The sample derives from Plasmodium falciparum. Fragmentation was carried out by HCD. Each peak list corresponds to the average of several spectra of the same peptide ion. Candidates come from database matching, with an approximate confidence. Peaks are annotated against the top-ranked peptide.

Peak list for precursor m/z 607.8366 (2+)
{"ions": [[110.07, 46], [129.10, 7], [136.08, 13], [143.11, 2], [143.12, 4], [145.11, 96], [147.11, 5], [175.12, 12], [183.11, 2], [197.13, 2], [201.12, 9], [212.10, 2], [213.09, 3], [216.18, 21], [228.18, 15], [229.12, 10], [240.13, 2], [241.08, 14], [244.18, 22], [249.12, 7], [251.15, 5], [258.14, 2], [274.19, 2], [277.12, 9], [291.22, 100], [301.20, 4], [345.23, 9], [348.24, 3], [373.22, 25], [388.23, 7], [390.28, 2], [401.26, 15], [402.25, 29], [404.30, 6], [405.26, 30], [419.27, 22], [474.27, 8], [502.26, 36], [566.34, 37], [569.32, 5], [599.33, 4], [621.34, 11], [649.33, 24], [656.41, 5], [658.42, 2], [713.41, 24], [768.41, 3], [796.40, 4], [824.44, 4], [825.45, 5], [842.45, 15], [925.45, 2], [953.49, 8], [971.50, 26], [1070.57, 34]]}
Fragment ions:
291.22  y1
145.11  tag ion
566.34  y3
502.26  b3
402.25  y2-17
971.50  y6
373.22  b2
713.41  y4
649.33  b4
419.27  y2
244.18  b1
216.18  a1
401.26  y2-18
842.45  y5
621.34  a4
345.23  a2
277.12  int(EF)
474.27  a3
953.49  y6-18
249.12  int(EF-28)
796.40  b5
824.44  y5-18
599.33  parent-17^2
768.41  a5
274.19  y1-17
ID: (+144.10)-VEEFFQK(+144.10)
Assignment confidence: firm, 99%
Modified residues: an iTRAQ 4-plex tag on the N-terminus and an iTRAQ 4-plex tag on K7 | Theoretical neutral mass: 1213.6587 Da | Order not fixed by the main ion series: none